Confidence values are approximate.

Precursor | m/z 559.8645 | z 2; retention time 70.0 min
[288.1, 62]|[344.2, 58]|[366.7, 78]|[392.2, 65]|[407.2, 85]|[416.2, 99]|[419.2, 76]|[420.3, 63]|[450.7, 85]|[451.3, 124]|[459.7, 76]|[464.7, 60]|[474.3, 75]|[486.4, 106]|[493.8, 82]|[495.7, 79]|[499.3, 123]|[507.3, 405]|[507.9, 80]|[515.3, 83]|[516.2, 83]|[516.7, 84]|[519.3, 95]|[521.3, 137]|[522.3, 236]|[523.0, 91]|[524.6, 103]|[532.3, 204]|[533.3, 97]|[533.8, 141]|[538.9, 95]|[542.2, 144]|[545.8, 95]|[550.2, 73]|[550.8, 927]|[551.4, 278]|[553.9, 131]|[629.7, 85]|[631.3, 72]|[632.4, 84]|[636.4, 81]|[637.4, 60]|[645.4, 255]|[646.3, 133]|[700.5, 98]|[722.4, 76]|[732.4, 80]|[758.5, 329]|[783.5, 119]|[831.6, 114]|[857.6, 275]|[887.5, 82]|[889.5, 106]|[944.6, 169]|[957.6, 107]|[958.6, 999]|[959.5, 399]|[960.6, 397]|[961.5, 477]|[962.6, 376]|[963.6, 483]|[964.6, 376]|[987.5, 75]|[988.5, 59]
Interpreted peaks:
474.3,y4+
700.5,y6+
419.2,b1+
532.3,b2+
645.4,b3+
758.5,b4+
857.6,b5+
944.6,b6+
344.2,y3-NH3+
515.3,b2-NH3+
550.8,precursor-H2O++
533.3,b2+ 13C
646.3,b3+ 13C
Sequences that fit:
#1 (tmtpro)-NLLLVSR (secure, 98%)
PTMs: a TMTpro tag on the N-terminus
Formula: C44[13C]7H92N12[15N]2O13
Calculated mass: 1117.7144 Da
Precursor error: +0.1 ppm
Backbone bonds with an ion: 6 of 6
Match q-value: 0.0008
Order taken from the database: none

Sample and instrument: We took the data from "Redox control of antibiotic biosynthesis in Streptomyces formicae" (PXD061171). In terms of species, the sample is from Streptomyces formicae. Sample details: material: whole-cell biomass; medium: SFM agar; time: 5 days growth. For digestion, trypsin was used. The instrument in this experiment was Orbitrap Eclipse; ions were fragmented by CID. Fragment tolerance: 0.5 m/z.